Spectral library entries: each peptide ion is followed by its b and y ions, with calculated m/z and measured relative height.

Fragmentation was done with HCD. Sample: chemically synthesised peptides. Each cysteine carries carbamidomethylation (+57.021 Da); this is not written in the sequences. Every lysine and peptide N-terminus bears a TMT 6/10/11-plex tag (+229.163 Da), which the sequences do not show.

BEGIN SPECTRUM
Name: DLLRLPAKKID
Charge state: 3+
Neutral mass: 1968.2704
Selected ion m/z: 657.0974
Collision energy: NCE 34
345.1971  999 b1
364.2368  779 b4++
420.7789  136 b5++
458.2812  254 b2
481.3260  51 y4++
565.3709  356 y6++
571.3653  288 b3
604.3867  356 y3
621.9129  373 y7++
683.4528  220 b8++
699.9635  85 y8++
727.4664  254 b4
756.5055  136 y9++
813.0475  931 y10++
840.5505  339 b5
1129.7345  220 y6
1242.8186  102 y7
END SPECTRUM

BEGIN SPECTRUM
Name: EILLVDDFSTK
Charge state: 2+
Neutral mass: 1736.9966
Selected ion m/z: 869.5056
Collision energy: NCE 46
359.2128  999 b1
376.2757  150 y1
472.2969  589 b2
477.3234  90 y2
564.3555  80 y3
585.3809  440 b3
698.4650  140 b4
711.4238  80 y4
797.5334  20 b5
826.4508  30 y5
912.5604  20 b6
941.4777  20 y6
1027.5873  30 b7
1040.5461  10 y7
END SPECTRUM

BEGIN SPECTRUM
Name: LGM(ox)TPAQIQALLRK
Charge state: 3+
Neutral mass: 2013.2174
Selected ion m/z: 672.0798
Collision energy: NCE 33
323.2341  20 y3++
343.2543  350 b1
376.2757  210 y1
379.7761  10 y4++
400.2757  70 b2
415.2947  30 y5++
479.3240  40 y6++
532.3768  10 y2
535.8660  40 y7++
547.3112  40 b3
599.8953  30 y8++
635.4139  20 y9++
648.3588  140 b4
683.9402  999 y10++
734.4641  150 y11++
758.5450  20 y4
807.9818  20 y12++
816.4487  30 b6
819.9818  40 b13++
836.4925  180 y13++
944.5073  70 b7
957.6407  30 y6
1057.5913  20 b8
1366.8732  10 y10
END SPECTRUM

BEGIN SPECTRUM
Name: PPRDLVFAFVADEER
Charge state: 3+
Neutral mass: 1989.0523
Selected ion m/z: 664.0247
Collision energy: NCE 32
175.1190  588 y1
290.6920  59 b3++
304.1616  940 y2
348.2055  558 b4++
404.7476  118 b5++
433.2041  705 y3
454.2818  294 b6++
527.8160  411 b7++
548.2311  147 y4
563.3345  617 b8++
619.2682  500 y5
636.8687  705 b9++
686.4030  588 b10++
718.3366  323 y6
721.9215  176 b11++
779.4350  999 b12++
843.9563  529 b13++
865.4050  235 y7
907.5563  59 b6
908.4776  147 b14++
936.4421  206 y8
1054.6246  59 b7
1083.5105  176 y9
1125.6617  59 b8
1295.6631  88 y11
END SPECTRUM

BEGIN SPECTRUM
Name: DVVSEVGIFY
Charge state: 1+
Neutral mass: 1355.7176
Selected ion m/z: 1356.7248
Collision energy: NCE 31
329.1496  30 y2
345.1971  180 b1
444.2656  280 b2
543.3340  420 b3
630.3660  250 b4
759.4086  879 b5
858.4770  500 b6
915.4985  999 b7
1028.5825  519 b8
1175.6510  180 b9
END SPECTRUM

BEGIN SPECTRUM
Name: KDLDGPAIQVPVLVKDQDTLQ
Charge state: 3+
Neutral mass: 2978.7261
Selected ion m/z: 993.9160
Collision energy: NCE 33
147.0764  40 y1
260.1605  30 y2
351.7312  50 b2++
465.7867  300 b4++
494.2974  30 b5++
542.8238  40 b6++
578.3423  300 b7++
587.4281  10 b1
634.8843  360 b8++
698.9136  999 b9++
702.4550  30 b2
742.9297  70 y11++
748.4479  440 b10++
846.5084  20 b12++
903.0505  10 b13++
930.5660  80 b4
987.5875  10 b5
1076.5785  50 y7
1131.2136  10 b15++
1155.6774  20 b7
1175.6470  40 y8
1268.7615  30 b8
1288.7310  30 y9
1387.7994  10 y10
1396.8201  30 b9
1484.8522  180 y11
1495.8884  30 b10
1583.9205  10 y12
END SPECTRUM

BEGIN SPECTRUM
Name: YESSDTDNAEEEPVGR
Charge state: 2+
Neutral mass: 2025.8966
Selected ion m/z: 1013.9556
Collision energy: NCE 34
175.1190  176 y1
232.1404  118 y2
393.2336  411 b1
428.2616  999 y4
522.2761  470 b2
557.3042  353 y5
609.3082  176 b3
686.3468  235 y6
696.3402  118 b4
811.3671  705 b5
815.3893  59 y7
886.4265  59 y8
912.4148  118 b6
1000.4694  705 y9
1027.4418  588 b7
1115.4963  59 y10
1141.4846  118 b8
1212.5219  118 b9
1216.5441  529 y11
1331.5709  59 y12
1341.5643  176 b10
1418.6030  118 y13
1470.6069  176 b11
1505.6350  176 y14
1599.6495  176 b12
1634.6776  59 y15
END SPECTRUM

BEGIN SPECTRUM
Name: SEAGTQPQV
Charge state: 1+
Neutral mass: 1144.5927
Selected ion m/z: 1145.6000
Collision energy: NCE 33
246.1448  20 y2
317.2022  60 b1
343.1976  180 y3
446.2448  190 b2
471.2562  10 y4
517.2819  170 b3
574.3034  140 b4
675.3511  360 b5
803.4097  999 b6
900.4624  30 b7
1028.5210  100 b8
END SPECTRUM

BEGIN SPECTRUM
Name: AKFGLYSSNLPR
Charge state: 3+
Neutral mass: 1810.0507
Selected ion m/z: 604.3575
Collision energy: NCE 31
175.1190  180 y1
272.1717  170 y2
301.2073  90 b1
329.7362  160 b2++
385.2558  40 y3
403.2704  150 b3++
431.7812  270 b4++
488.3232  430 b5++
499.2987  40 y4
569.8549  330 b6++
586.3307  90 y5
613.3709  180 b7++
656.8869  210 b8++
673.3628  240 y6
713.9084  999 b9++
755.9326  180 y11++
770.4504  460 b10++
818.9768  130 b11++
836.4261  280 y7
862.5551  20 b4
949.5101  80 y8
975.6392  30 b5
1006.5316  140 y9
1138.7025  20 b6
1153.6000  130 y10
1426.8094  20 b9
END SPECTRUM

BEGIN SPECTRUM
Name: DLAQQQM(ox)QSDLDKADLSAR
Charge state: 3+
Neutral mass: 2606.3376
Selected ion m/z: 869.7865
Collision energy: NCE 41
175.1190  390 y1
246.1561  70 y2
333.1881  110 y3
345.1971  809 b1
446.2722  999 y4
458.2812  539 b2
495.3007  430 y7++
529.3184  699 b3
552.8141  20 y8++
561.2991  90 y5
609.3562  220 y9++
632.3362  80 y6
657.3769  519 b4
666.8697  40 y10++
710.3857  30 y11++
774.4150  30 y12++
785.4355  250 b5
913.4941  130 b6
989.5941  100 y7
1104.6211  20 y8
1217.7051  40 y9
1419.7640  20 y11
END SPECTRUM